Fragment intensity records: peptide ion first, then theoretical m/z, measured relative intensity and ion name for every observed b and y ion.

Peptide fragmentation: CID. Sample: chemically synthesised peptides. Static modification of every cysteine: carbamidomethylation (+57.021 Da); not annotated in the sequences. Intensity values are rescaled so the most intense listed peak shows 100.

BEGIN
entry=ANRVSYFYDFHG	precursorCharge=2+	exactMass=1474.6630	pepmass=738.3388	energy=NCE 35
idx | mass/charge | Abund | ion
:-: | :-: | :-: | :-:
1 | 213.098 | 6 | y2
2 | 342.188 | 6 | b3
3 | 360.167 | 28 | y3
4 | 441.257 | 3 | b4
5 | 475.194 | 8 | y4
6 | 501.246 | 1 | b8++
7 | 528.289 | 3 | b5
8 | 558.759 | 5 | b9++
9 | 632.293 | 3 | b10++
10 | 638.257 | 11 | y5
11 | 645.799 | 2 | y10++
12 | 691.352 | 16 | b6
13 | 700.823 | 73 | b11++
14 | 785.325 | 8 | y6
15 | 838.421 | 17 | b7
16 | 948.389 | 4 | y7
17 | 1001.484 | 16 | b8
18 | 1035.421 | 6 | y8
19 | 1116.511 | 100 | b9
20 | 1134.489 | 5 | y9
21 | 1263.579 | 76 | b10
END

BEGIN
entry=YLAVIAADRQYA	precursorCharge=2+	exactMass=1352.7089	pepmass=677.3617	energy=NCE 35
idx | mass/charge | Abund | ion
:-: | :-: | :-: | :-:
1 | 253.118 | 11 | y2
2 | 277.155 | 8 | b2
3 | 348.192 | 12 | b3
4 | 381.177 | 2 | y3
5 | 397.693 | 1 | y7++
6 | 447.260 | 16 | b4
7 | 487.277 | 2 | b9++
8 | 537.278 | 10 | y4
9 | 539.288 | 2 | y10++
10 | 551.306 | 33 | b10++
11 | 560.344 | 22 | b5
12 | 595.830 | 2 | y11++
13 | 631.381 | 19 | b6
14 | 632.838 | 100 | b11++
15 | 652.305 | 16 | y5
16 | 702.419 | 9 | b7
17 | 723.342 | 25 | y6
18 | 794.379 | 41 | y7
19 | 817.445 | 5 | b8
20 | 907.463 | 36 | y8
21 | 973.547 | 16 | b9
22 | 1006.532 | 8 | y9
23 | 1077.569 | 11 | y10
24 | 1101.605 | 48 | b10
END

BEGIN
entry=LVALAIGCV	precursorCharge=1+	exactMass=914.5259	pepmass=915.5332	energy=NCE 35
idx | mass/charge | Abund | ion
:-: | :-: | :-: | :-:
1 | 278.117 | 3 | y2
2 | 284.197 | 4 | b3
3 | 335.138 | 2 | y3
4 | 397.281 | 7 | b4
5 | 448.222 | 22 | y4
6 | 468.318 | 53 | b5
7 | 519.260 | 23 | y5
8 | 581.402 | 74 | b6
9 | 632.344 | 23 | y6
10 | 638.424 | 31 | b7
11 | 703.381 | 24 | y7
12 | 798.454 | 100 | b8
END